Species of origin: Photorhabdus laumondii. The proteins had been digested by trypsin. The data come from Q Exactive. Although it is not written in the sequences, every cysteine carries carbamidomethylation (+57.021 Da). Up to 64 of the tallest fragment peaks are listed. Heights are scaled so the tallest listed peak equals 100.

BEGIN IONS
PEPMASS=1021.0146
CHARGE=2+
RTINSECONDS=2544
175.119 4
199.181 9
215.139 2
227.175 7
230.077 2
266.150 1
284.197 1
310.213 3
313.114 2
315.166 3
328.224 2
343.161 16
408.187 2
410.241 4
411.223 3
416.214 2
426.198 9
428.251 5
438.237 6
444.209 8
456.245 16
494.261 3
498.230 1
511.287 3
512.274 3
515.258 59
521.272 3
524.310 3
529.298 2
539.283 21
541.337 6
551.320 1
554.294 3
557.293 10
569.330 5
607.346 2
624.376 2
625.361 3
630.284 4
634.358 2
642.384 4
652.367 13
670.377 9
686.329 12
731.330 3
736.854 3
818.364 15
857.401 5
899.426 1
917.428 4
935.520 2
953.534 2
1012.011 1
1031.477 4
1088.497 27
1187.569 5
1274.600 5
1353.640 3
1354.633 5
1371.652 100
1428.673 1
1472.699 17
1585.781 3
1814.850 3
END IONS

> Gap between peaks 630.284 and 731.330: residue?
The gap is 101.046, which matches threonine (T), residue mass 101.048.

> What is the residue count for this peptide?
20 amino acid residues.

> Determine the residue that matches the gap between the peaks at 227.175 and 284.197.
The gap amounts to 57.022; the matching residue is glycine (G) at residue mass 57.021.

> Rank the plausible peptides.
ILGGDLTPSVGNVSTDPNER (confidence 99%)

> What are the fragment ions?
175.12	y1
199.18	a2
215.14	internal LT
227.18	b2
230.08	internal GGD
284.20	b3
343.16	internal LGGD
428.25	a5
438.24	b5-H2O
456.25	b5
498.23	y4-NH3
515.26	y4
541.34	a6
551.32	b6-H2O
554.29	internal PSVGNV
569.33	b6
630.28	y5
642.38	a7
652.37	b7-H2O
670.38	b7
686.33	y13 2+
731.33	y6
736.85	y14 2+
818.36	y7
899.43	y8-H2O
917.43	y8
935.52	b10-H2O
953.53	b10
1012.01	precursor-H2O 2+
1031.48	y9
1088.50	y10
1187.57	y11
1274.60	y12
1353.64	y13-H2O
1354.63	y13-NH3
1371.65	y13
1472.70	y14
1585.78	y15
1814.85	y18

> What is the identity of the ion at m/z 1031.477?
m/z 1031.477 corresponds to y9, i.e. the last 9 residues (NVSTDPNER), charge 1+.

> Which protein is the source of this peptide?
Probable ATP-binding protein YbiT (GPY51_00710, A0A6L9JII4), residues 46 to 65.

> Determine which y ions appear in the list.
y1, y4, y5, y6, y7, y8, y9, y10, y11, y12, y13, y14, y15 and y18.